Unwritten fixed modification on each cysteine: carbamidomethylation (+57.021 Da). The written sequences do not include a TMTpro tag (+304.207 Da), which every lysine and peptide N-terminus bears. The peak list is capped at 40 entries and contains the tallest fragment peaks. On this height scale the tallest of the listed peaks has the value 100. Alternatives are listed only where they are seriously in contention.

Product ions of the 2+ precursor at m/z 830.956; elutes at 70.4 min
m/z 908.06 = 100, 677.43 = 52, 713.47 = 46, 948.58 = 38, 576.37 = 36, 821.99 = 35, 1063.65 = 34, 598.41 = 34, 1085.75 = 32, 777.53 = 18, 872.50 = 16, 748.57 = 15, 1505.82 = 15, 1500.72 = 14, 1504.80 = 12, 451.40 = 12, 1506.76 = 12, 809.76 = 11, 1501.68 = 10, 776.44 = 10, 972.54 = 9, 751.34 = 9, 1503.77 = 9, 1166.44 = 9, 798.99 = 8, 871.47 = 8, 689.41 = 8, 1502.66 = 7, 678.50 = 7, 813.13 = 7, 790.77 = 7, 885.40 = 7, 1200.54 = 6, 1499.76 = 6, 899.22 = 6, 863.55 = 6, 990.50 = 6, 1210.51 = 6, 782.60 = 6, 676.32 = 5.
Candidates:
1. GVDLSGN[Deamidated]DFK, probability 0.99
Modified residues: deamidation on N7
Molecular formula: C61[13C]14H119N13[15N]4O24
Bond coverage: 7 of 9
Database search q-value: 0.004
Organism: Homo sapiens
Explained peaks:
m/z 908.06 = 100 (none), 677.43 = 52 (none), 713.47 = 46 (y3), 948.58 = 38 (b7), 576.37 = 36 (b3), 821.99 = 35 (parent-H2O²⁺), 1063.65 = 34 (b8), 598.41 = 34 (y2), 1085.75 = 32 (y7), 777.53 = 18 (none), 872.50 = 16 (none), 748.57 = 15 (a5), 1505.82 = 15 (none), 1500.72 = 14 (none), 1504.80 = 12 (none), 451.40 = 12 (y1), 1506.76 = 12 (none), 809.76 = 11 (none), 1501.68 = 10 (none), 776.44 = 10 (b5), 972.54 = 9 (y6), 751.34 = 9 (none), 1503.77 = 9 (none), 1166.44 = 9 (none), 798.99 = 8 (none), 871.47 = 8 (none), 689.41 = 8 (b4), 1502.66 = 7 (none), 678.50 = 7 (none), 813.13 = 7 (none), 790.77 = 7 (none), 885.40 = 7 (y5), 1200.54 = 6 (y8), 1499.76 = 6 (none), 899.22 = 6 (none), 863.55 = 6 (none), 990.50 = 6 (none), 1210.51 = 6 (b9), 782.60 = 6 (none), 676.32 = 5 (none).

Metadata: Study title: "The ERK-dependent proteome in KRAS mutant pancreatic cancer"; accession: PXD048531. Source species: Homo sapiens. Recorded for this sample: material: cultured cells; health: pancreatic ductal adenocarcinoma (KRAS mutant); extract: total peptides (global proteome); multiplexed conditions: SCH772984 1 uM vs vehicle (DMSO), 1 h and 24 h; fraction: 16. Digestion: trypsin. The instrument was Orbitrap Fusion Lumos, and the fragmentation method was CID. Expect fragment mass errors of up to 0.5 m/z.